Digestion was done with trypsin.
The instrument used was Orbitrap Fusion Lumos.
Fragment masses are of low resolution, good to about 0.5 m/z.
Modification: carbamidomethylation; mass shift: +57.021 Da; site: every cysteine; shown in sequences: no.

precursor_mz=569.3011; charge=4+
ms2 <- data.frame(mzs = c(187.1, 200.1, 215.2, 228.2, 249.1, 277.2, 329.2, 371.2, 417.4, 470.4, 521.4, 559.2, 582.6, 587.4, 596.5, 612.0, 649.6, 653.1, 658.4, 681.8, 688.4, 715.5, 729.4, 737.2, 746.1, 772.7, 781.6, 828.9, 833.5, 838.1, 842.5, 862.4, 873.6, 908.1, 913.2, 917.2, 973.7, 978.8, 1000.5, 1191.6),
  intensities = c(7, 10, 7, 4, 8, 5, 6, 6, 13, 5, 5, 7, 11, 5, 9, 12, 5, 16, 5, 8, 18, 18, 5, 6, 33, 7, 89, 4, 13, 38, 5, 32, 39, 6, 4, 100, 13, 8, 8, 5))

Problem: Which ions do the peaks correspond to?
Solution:
y(3) +HSK 371.2
y(4) +V 470.4
y(7) +PEH 833.5
y(7)^2 417.4
y(10) +SRD 1191.6
y(10)^2 596.5
y(11)^2 +L 653.1
y(12)^2 +A 688.4
y(13)^2 +D 746.1
y(14)^2 +A 781.6
y(14)^3 521.4
y(15)^2 +I 838.1
y(15)^3 559.2
y(16)^2 +A 873.6
y(17)^2 +S 917.2
y(17)^3 612.0
y(18)^2 +L 973.7
y(18)^3 649.6
b(2) +LT 215.2
b(3) +N 329.2
y(10)-18^2 587.4
y(15)-18^2 828.9
y(17)-18^2 908.1
a(2) 187.1
y(16)^3 or b(6)-18 582.6
y(20)-18^3 or y(20)-17^3 715.5

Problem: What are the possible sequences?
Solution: LTNLSAIADALSRDPEHVHSK (99%)